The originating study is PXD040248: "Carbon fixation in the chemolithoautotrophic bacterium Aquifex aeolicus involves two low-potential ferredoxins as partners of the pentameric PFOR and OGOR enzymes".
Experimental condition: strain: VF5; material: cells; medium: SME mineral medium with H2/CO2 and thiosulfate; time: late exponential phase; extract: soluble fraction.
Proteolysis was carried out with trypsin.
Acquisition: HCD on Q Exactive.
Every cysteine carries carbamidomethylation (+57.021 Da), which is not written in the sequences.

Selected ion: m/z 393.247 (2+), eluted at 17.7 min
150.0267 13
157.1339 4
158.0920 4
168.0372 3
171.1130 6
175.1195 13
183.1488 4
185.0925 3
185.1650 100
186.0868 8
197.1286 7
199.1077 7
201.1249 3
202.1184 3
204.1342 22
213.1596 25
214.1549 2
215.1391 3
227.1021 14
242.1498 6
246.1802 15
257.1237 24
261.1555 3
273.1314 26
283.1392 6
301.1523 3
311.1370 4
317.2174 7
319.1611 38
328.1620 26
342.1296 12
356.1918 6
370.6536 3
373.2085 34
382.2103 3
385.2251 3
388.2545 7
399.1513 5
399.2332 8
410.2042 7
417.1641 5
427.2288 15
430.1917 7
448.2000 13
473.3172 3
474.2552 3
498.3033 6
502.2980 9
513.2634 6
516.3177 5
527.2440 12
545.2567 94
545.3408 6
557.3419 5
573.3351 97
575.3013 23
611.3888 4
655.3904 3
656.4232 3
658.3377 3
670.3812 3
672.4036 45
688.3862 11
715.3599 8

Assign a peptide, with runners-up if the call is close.
IVANAAVK, 99%

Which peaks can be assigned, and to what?
a2 at 185.1650 | b2 at 213.1596 | int AAV at 242.1498 | y2 at 246.1802 | int ANA at 257.1237 | y3 at 317.2174 | int ANAA at 328.1620 | int VANA at 356.1918 | y4 at 388.2545 | y5 at 502.2980 | y6 at 573.3351 | y7 at 672.4036

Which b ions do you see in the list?
b2.